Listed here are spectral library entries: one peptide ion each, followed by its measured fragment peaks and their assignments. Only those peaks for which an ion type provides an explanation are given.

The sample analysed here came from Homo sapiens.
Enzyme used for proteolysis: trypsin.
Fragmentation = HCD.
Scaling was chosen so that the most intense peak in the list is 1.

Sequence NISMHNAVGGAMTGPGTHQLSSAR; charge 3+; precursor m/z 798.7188
picco 175.119: 0.13 (y1)
picco 200.140: 0.43 (a2)
picco 228.134: 0.39 (b2)
picco 252.108: 0.07 (HN internal)
picco 297.156: 0.11 (b3-H2O)
picco 313.151: 0.06 (TGPG internal)
picco 315.166: 0.12 (b3)
picco 399.716: 0.23 (y7++)
picco 420.216: 0.30 (y4)
picco 526.750: 0.08 (b11++)
picco 527.278: 0.59 (y10++)
picco 533.301: 0.27 (y5)
picco 555.273: 0.08 (a5)
picco 555.788: 0.52 (y11++)
picco 583.270: 0.26 (b5)
picco 606.306: 0.41 (y12++)
picco 633.778: 0.07 (b13-H2O++)
picco 642.788: 0.09 (b13++)
picco 661.367: 0.44 (y6)
picco 662.796: 0.08 (b14-NH3++)
picco 697.306: 0.28 (b6)
picco 698.331: 0.46 (y14-H2O++)
picco 707.352: 0.08 (y14++)
picco 723.011: 0.25 (y22+++)
picco 755.367: 0.09 (y16-H2O++)
picco 764.366: 0.48 (y16++)
picco 768.346: 0.32 (b7)
picco 792.715: 0.29 (parent-H2O+++)
picco 793.051: 0.61 (parent-NH3+++)
picco 813.913: 0.12 (y17++)
picco 849.420: 0.40 (y18++)
picco 867.417: 0.35 (b8)
picco 906.444: 0.13 (y19++)
picco 906.946: 0.28 (y19++ iso1)
picco 956.486: 0.25 (y9)
picco 966.467: 0.10 (y20-NH3++)
picco 974.968: 0.34 (y20++)
picco 981.463: 0.26 (b10)
picco 1024.497: 0.37 (a11)
picco 1031.982: 0.10 (y21-NH3++)
picco 1040.488: 0.12 (y21++)
picco 1052.498: 0.66 (b11)
picco 1053.539: 0.98 (y10)
picco 1084.013: 0.39 (y22++)
picco 1101.527: 0.11 (b23-H2O++)
picco 1110.565: 1.00 (y11)
picco 1183.536: 0.24 (b12)
picco 1211.609: 0.56 (y12)
picco 1342.640: 0.34 (y13)
picco 1527.722: 0.27 (y16)
Certainty: confident

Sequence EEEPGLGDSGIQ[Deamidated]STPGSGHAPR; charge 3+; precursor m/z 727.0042
picco 155.082: 0.11 (PG internal)
picco 175.120: 0.04 (y1)
picco 231.098: 0.04 (a2)
picco 241.082: 0.33 (b2-H2O)
picco 259.094: 0.05 (b2)
picco 272.173: 0.12 (y2)
picco 317.109: 0.03 (GDSG internal)
picco 343.209: 0.15 (y3)
picco 370.127: 0.05 (b3-H2O)
picco 387.186: 0.03 (SGIQ[Deamidated] internal)
picco 389.704: 0.34 (y8++)
picco 440.218: 0.18 (PGLGD internal)
picco 524.200: 0.04 (b5-H2O)
picco 537.293: 0.04 (y5)
picco 624.330: 0.05 (y6)
picco 681.341: 0.17 (y7)
picco 762.860: 0.06 (y16++)
picco 778.399: 1.00 (y8)
picco 879.447: 0.05 (y9)
picco 896.450: 0.24 (y19++)
picco 966.478: 0.21 (y10)
picco 1095.520: 0.20 (y11)
picco 1265.623: 0.04 (y13)
Certainty: confident

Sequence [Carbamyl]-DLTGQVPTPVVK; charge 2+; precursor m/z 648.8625
picco 101.071: 0.03 (imm Q)
picco 129.102: 0.04 (y1-H2O)
picco 130.087: 0.03 (y1-NH3)
picco 131.045: 0.02 (a1)
picco 147.113: 0.07 (y1)
picco 159.040: 0.06 (b1)
picco 159.076: 0.02 (TG internal)
picco 186.087: 0.04 (GQ internal)
picco 187.144: 0.04 (LT-CO internal)
picco 197.129: 0.03 (VP internal)
picco 199.108: 0.02 (PT internal)
picco 215.139: 0.05 (LT internal)
picco 228.134: 0.02 (QV internal)
picco 244.129: 0.13 (a2)
picco 246.181: 0.06 (y2)
picco 272.124: 1.00 (b2)
picco 285.156: 0.02 (GQV internal)
picco 287.135: 0.15 (TGQ internal)
picco 296.197: 0.03 (PVV internal)
picco 345.177: 0.03 (a3)
picco 355.161: 0.09 (b3-H2O)
picco 373.172: 0.21 (b3)
picco 386.206: 0.05 (TGQV internal)
picco 395.229: 0.04 (VPTP internal)
picco 400.219: 0.04 (LTGQ internal)
picco 412.183: 0.11 (b4-H2O)
picco 430.193: 0.03 (b4)
picco 442.303: 0.17 (y4)
picco 494.298: 0.04 (PTPVV internal)
picco 540.242: 0.04 (b5-H2O)
picco 558.253: 0.06 (b5)
picco 560.838: 0.02 (y11-H2O++)
picco 622.392: 0.04 (y6-H2O)
picco 639.312: 0.02 (b6-H2O)
picco 640.403: 0.59 (y6)
picco 657.321: 0.05 (b6)
picco 739.471: 0.19 (y7)
picco 850.503: 0.02 (y8-NH3)
picco 867.529: 0.05 (y8)
picco 907.523: 0.03 (y9-NH3)
picco 924.551: 0.29 (y9)
picco 1025.599: 0.10 (y10)
Certainty: confident

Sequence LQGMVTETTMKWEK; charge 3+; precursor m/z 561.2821
picco 129.102: 0.46 (y1-H2O)
picco 130.086: 0.19 (y1-NH3)
picco 147.113: 0.36 (y1)
picco 159.092: 0.10 (imm W)
picco 225.123: 0.32 (b2-NH3)
picco 242.150: 0.39 (b2)
picco 258.145: 0.10 (y2-H2O)
picco 288.136: 0.18 (GMV internal)
picco 299.172: 0.15 (b3)
picco 317.127: 0.10 (QGM internal)
picco 462.234: 0.61 (y3)
picco 577.281: 0.44 (y9++)
picco 590.331: 0.35 (y4)
picco 617.811: 0.08 (y10-H2O++)
picco 626.814: 0.25 (y10++)
picco 692.338: 0.06 (y11++)
picco 711.849: 0.07 (y12-H2O++)
picco 712.340: 0.07 (y12-NH3++)
picco 720.848: 0.53 (y12++)
picco 721.356: 0.72 (y12++ iso1)
picco 775.867: 0.09 (y13-H2O++)
picco 776.362: 0.40 (y13-NH3++)
picco 822.423: 0.38 (y6)
picco 923.464: 0.78 (y7)
picco 1034.493: 0.10 (y8-H2O)
picco 1052.510: 0.45 (y8)
picco 1135.543: 0.08 (y9-H2O)
picco 1153.555: 1.00 (y9)
picco 1252.625: 0.10 (y10)
Certainty: confident